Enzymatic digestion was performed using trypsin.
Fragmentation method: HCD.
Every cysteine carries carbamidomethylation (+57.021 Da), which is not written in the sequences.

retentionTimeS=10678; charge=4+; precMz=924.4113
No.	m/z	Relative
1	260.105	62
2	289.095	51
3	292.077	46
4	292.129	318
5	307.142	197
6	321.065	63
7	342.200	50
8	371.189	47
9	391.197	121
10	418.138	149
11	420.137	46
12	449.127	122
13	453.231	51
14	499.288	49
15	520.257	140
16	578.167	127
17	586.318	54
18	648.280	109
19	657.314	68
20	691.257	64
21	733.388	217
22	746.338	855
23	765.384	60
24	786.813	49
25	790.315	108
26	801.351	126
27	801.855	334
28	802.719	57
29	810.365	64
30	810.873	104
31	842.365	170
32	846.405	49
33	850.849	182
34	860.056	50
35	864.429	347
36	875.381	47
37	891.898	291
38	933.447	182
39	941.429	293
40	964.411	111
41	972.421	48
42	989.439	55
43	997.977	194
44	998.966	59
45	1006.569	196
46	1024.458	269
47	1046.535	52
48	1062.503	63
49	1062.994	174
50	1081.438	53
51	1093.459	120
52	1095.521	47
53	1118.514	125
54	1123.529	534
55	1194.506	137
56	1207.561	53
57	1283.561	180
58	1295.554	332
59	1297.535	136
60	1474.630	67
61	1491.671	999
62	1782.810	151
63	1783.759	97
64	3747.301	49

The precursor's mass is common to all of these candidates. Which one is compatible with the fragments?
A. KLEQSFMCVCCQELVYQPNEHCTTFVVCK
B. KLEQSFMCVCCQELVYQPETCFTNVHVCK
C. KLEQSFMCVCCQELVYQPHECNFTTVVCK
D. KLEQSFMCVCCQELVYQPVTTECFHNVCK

Choice D, KLEQSFMCVCCQELVYQPVTTECFHNVCK.

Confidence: 0.99
Fragment matches: y2 at 307.142 | y4 at 520.257 | y5 at 657.314 | y7 at 964.411 | y8 at 1093.459 | y9 at 1194.506 | y10 at 1295.554 | y10^2+ at 648.280 | y12 at 1491.671 | y12^2+ at 746.338 | y13^2+ at 810.365 | y14 at 1782.810 | y14^2+ at 891.898 | y15^2+ at 941.429 | y16^2+ at 997.977 | y17^2+ at 1062.503 | y28^2+ at 1783.759 | b4 at 499.288 | b5 at 586.318 | b6 at 733.388 | b7 at 864.429 | b8 at 1024.458 | b9 at 1123.529 | b10 at 1283.561 | b13^2+ at 850.849 | y12-NH3 at 1474.630 | y13-NH3^2+ at 801.855 | b7-H2O at 846.405 | int. CV at 260.105 | int. CQ at 289.095 | int. MC at 292.077 | int. YQ at 292.129 | int. ELV at 342.200 | int. VYQ at 391.197 | int. CQE at 418.138 | int. CVC at 420.137 | int. CCQ at 449.127 | int. CCQE at 578.167 | y13^2+ isotope at 810.873